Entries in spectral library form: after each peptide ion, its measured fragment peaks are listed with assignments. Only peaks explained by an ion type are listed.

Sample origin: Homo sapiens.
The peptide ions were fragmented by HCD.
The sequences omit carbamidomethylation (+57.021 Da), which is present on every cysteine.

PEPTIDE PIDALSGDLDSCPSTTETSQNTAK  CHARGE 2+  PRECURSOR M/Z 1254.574
183.149: 48 a2
211.144: 13 b2
300.156: 12 internal IDA
319.198: 8 y3
326.171: 86 b3
369.213: 15 a4
397.208: 100 b4
433.240: 16 y4
482.294: 18 a5
510.292: 23 b5
561.299: 8 y5
597.324: 9 b6
648.330: 16 y6
749.377: 24 y7
769.373: 19 b8
878.423: 11 y8
979.465: 14 y9
1080.520: 15 y10
1246.586: 9 y12-H2O
1264.601: 58 y12
1424.632: 13 y13
1511.670: 24 y14
1626.688: 10 y15
1739.777: 11 y16
1981.834: 9 y19-NH3
1998.839: 11 y19
Match confidence: 99%

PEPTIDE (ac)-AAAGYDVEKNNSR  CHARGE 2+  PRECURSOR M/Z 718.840
136.076: 15 immonium Y
185.092: 100 b2
256.129: 100 b3
262.150: 15 y2
313.150: 90 b4
490.232: 16 y4
562.765: 25 y9²⁺
591.282: 35 y10²⁺
618.331: 70 y5
626.806: 38 y11²⁺
662.320: 33 y12²⁺
747.371: 63 y6
846.446: 65 y7
961.464: 67 y8
1124.531: 24 y9
1181.548: 33 y10
Match confidence: 99%

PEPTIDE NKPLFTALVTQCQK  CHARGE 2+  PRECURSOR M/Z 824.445
120.081: 5 immonium F
129.102: 100 y1-H2O
147.112: 5 y1
183.148: 29 internal PL-CO
211.144: 28 internal PL
225.134: 4 b2-H2O
226.118: 46 b2-NH3
233.164: 4 internal LF-CO
243.144: 23 b2
261.159: 10 internal LF
358.213: 10 internal PLF
435.199: 15 y3
530.299: 6 internal PLFTA
563.267: 7 y4
643.375: 15 internal PLFTAL
664.307: 40 y5
703.380: 4 y12²⁺
763.370: 21 y6
876.453: 17 y7
947.486: 15 y8
1048.546: 21 y9
1195.617: 26 y10
1308.672: 10 y11
1388.733: 4 y12-NH3
1405.741: 45 y12
Match confidence: 99%

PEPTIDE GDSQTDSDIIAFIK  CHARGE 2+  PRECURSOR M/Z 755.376
120.081: 8 immonium F
129.102: 11 y1-H2O
130.086: 10 y1-NH3
147.113: 22 y1
173.055: 16 b2
198.087: 8 internal SQ-H2O
216.098: 32 internal SQ
242.077: 12 b3-H2O
260.086: 11 b3
260.197: 28 y2
370.135: 20 b4-H2O
407.264: 32 y3
471.184: 8 b5-H2O
472.167: 6 b5-NH3
478.302: 54 y4
489.194: 8 b5
591.386: 32 y5
616.828: 14 y11-H2O²⁺
660.346: 14 y12-H2O²⁺
704.470: 16 y6
819.496: 18 y7
906.527: 41 y8
1021.554: 71 y9
1104.594: 8 y10-H2O
1122.602: 100 y10
1233.638: 9 y11-NH3
Match confidence: 99%

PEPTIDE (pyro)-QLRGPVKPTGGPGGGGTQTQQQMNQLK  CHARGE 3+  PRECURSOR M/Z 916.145
260.196: 17 y2
381.225: 15 b3
388.257: 10 y3
502.300: 23 y4
633.341: 20 y5
634.367: 71 b6
761.400: 17 y6
762.465: 92 b7
814.926: 21 b18²⁺
815.432: 24 b18²⁺+i
836.908: 25 y16²⁺
865.440: 19 b19²⁺
889.462: 19 y7
910.143: 43 prec-H2O³⁺
910.471: 100 prec-NH3³⁺
929.488: 24 b20²⁺
984.485: 14 y20-NH3²⁺
992.981: 52 y20²⁺
1057.534: 31 b22²⁺
1074.606: 29 b11
1118.564: 32 y9
1123.064: 13 b23²⁺
1180.064: 12 b24²⁺
1244.125: 18 b25²⁺
1246.632: 10 y10
1300.663: 10 b26²⁺
1404.707: 9 y12
1461.734: 9 y13
Match confidence: 99%

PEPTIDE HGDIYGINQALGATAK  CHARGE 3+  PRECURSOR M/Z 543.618
129.102: 18 y1-H2O
136.076: 19 immonium Y
147.113: 18 y1
185.129: 7 internal AL
195.088: 8 b2
218.150: 13 y2
242.150: 22 internal ALG
243.109: 12 internal NQ
310.115: 20 b3
314.147: 7 internal NQA
319.198: 20 y3
395.203: 13 a4
423.199: 32 b4
447.256: 45 y5
560.340: 42 y6
586.262: 18 b5
615.288: 14 a6
625.273: 10 b6-H2O
631.377: 30 y7
643.284: 100 b6
728.373: 13 a7
756.367: 25 b7
759.439: 8 y8
856.452: 7 y9-NH3
870.413: 8 b8
873.476: 11 y9
Match confidence: 99%